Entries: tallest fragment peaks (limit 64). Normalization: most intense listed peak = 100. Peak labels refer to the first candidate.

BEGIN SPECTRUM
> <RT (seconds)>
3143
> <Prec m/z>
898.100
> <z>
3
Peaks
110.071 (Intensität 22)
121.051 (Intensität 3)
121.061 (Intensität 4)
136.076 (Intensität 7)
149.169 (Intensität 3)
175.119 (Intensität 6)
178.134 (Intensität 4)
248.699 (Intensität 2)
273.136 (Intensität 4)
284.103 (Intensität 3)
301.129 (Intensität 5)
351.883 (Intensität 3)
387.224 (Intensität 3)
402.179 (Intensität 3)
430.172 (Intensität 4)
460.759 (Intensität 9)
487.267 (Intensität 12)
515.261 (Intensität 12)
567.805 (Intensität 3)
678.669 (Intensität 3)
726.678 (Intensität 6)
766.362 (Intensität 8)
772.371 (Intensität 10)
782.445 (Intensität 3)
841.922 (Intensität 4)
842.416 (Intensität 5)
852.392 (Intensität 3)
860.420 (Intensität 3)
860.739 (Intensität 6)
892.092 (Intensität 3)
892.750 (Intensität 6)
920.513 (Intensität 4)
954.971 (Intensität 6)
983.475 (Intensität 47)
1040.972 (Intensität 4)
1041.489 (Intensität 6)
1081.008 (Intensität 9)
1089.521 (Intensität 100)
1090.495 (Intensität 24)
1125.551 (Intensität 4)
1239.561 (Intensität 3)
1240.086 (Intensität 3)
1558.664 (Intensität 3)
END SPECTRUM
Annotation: 110.07 imm(H), 136.08 imm(Y), 175.12 y1, 273.14 int(YH-CO), 301.13 int(YH), 387.22 y6^2, 402.18 int(TYH), 460.76 y7^2, 487.27 a4, 515.26 b4, 567.81 y9^2, 766.36 b7-H2O, 772.37 y20^3, 841.92 y14^2, 842.42 y14^2 M+1, 892.09 prec-H2O^3, 920.51 y7, 954.97 y16^2, 983.48 y17^2, 1040.97 y18^2, 1081.01 y19-NH3^2, 1089.52 y19^2, 1239.56 y21^2, 1558.66 b14
Proposed peptide: ITYHPDGPEGQAYEVDFTPPFRR, probability 90%
Elemental formula: C123H174N32O37
Calculated monoisotopic mass: 2691.2718 Da
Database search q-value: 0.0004
From protein: Lysine--tRNA ligase (Kars1, Q99MN1)
Species: Mus musculus
Order not shown by the fragments: I1-T2, P8-E9, G10-E14, V15-D16, T18-R22

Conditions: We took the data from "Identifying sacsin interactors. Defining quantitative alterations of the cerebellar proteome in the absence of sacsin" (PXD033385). The study covers Homo sapiens and Mus musculus. The study asks what sacsin, the protein lost in the neurodegenerative ataxia ARSACS, does in neurons. Endogenous sacsin was immunoprecipitated from SH-SY5Y cells differentiated into neurons, with SACS knockout cells as the negative control, to find its interactors. Label-free proteomics compared cerebella of 5-month-old Sacs knockout and wild-type mice (3 each, each injected twice). Sample conditions: strain: C57BL/6; material: cerebellum; genotype: Sacs knockout; extract: whole tissue lysate (8 M urea); method: Orbitrap Exploris 480. Digested with trypsin. Fragmented by HCD.